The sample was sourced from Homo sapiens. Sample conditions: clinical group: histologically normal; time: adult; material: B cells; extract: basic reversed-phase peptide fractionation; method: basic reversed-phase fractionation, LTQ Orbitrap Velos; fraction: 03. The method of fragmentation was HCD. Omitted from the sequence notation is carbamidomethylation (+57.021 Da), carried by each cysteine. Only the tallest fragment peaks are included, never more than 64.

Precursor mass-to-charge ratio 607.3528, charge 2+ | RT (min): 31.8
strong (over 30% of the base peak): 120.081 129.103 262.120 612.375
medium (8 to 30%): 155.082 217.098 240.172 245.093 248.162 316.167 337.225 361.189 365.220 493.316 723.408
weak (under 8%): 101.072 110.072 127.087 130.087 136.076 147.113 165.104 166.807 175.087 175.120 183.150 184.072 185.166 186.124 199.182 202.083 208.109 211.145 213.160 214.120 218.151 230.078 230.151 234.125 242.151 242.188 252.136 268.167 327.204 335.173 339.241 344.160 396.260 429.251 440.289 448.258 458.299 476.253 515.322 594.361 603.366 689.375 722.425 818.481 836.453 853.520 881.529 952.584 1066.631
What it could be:
  FNVIQPGPIKT - 99%
Molecular formula: C57H92N14O15
Theoretical neutral mass: 1212.6867 Da
Intensity explained: 73%
Cleavages seen: 7 of 10
Source protein: 2,4-dienoyl-CoA reductase [(3E)-enoyl-CoA-producing], mitochondrial (DECR1, Q16698)
Residues: 235-245
Organism: Homo sapiens
Order not fixed by the main ion series: I4-Q5, P8-I9, K10-T11
Fragment annotation:
248.16  y2
458.30  y4
515.32  y5
612.38  y6
853.52  y8
952.58  y9
1066.63  y10
262.12  b2
361.19  b3
230.15  y2-H2O
440.29  y4-H2O
594.36  y6-H2O
722.43  y7-H2O
723.41  y7-NH3
245.09  b2-NH3
344.16  b3-NH3
234.13  a2
127.09  internal PG-CO
155.08  internal PG
183.15  internal PI-CO
185.17  internal VI-CO
186.12  internal NV-CO
211.15  internal PI
213.16  internal VI
214.12  internal NV
242.15  internal IQ
242.19  internal IK
252.14  internal PGP
268.17  internal GPI
327.20  internal NVI
339.24  internal PIK
365.22  internal PGPI
396.26  internal GPIK
493.32  internal PGPIK
101.07  immonium Q
120.08  immonium F